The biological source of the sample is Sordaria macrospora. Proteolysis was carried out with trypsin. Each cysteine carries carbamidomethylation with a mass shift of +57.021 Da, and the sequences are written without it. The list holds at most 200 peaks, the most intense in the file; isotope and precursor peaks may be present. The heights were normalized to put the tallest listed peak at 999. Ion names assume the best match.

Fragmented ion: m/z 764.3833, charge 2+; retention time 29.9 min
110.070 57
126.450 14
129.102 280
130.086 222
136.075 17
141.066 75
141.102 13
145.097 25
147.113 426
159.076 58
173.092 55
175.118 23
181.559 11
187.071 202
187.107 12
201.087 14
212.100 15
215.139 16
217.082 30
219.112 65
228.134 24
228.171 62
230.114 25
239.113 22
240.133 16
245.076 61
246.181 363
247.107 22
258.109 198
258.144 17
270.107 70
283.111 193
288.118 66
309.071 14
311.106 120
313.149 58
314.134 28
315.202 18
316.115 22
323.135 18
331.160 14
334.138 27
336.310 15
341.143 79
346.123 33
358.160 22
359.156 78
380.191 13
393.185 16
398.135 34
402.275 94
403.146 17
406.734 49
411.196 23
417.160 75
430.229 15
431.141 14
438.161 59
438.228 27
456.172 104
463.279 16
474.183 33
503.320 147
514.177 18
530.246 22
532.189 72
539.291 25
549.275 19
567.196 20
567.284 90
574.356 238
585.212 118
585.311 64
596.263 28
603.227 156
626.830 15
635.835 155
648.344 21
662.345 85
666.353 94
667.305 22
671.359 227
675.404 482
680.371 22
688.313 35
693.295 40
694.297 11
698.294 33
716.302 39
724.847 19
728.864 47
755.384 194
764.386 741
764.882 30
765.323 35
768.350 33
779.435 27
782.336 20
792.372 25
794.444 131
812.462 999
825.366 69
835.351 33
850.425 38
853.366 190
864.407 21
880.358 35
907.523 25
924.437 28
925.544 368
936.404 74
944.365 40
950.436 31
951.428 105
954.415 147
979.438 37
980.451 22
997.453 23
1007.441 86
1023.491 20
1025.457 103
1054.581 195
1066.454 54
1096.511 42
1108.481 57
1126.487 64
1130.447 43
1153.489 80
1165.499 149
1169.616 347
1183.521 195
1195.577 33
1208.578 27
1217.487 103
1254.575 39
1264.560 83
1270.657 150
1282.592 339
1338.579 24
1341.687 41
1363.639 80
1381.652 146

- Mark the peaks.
  812.46 (y8), 764.39 (parent(2+)), 675.40 (y7), 147.11 (y1), 925.54 (y9), 246.18 (y2), 1169.62 (y11), 1282.59 (b13), 129.10 (y1-H2O), 574.36 (y6), 671.36 (y13(2+)), 130.09 (y1-NH3), 187.07 (b2), 258.11 (b3), 1054.58 (y10), 1183.52 (b12), 755.38 (parent-H2O(2+)), 853.37 (b8), 603.23 (b6), 635.84 (y12(2+)), 1270.66 (y12), 1165.50 (b12-H2O), 503.32 (y5), 954.42 (b9), 1381.65 (b14), 794.44 (y8-H2O), 585.21 (b6-H2O), 456.17 (b5-H2O), 1025.46 (b10), 402.28 (y4), 1007.44 (b10-H2O), 662.35 (y13-H2O(2+)), 1363.64 (b14-H2O), 341.14 (b4-H2O), 359.16 (b4), 417.16 (internal-ATDE), 936.40 (b9-H2O), 270.11 (internal-DAT-H2O), 288.12 (internal-DAT), 585.31 (y11(2+)), 228.17 (y2-H2O), 245.08 (internal-DE), 159.08 (a2), 1108.48 (b11-H2O), 110.07 (Imm-H), 173.09 (internal-AT), 406.73 (y8(2+)), 728.86 (y14(2+)), 1341.69 (y13), 716.30 (b7), 688.31 (a7), 346.12 (internal-TDE), 835.35 (b8-H2O), 698.29 (b7-H2O), 474.18 (b5), 764.88 (parent(2+)+i), 217.08 (internal-TD), 145.10 (internal-AT-CO), 230.11 (a3), 997.45 (a10), 411.20 (internal-HTAT), 239.11 (internal-HT), 358.16 (internal-DEI), 403.15 (internal-DATD), 258.14 (internal-TGV), 240.13 (internal-TGV-H2O), 463.28 (y9(2+)), 626.83 (y12-H2O(2+)), 331.16 (a4), 380.19 (internal-EIH)

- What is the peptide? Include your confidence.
  ADATDEIHTATGVVK
P(correct): 0.99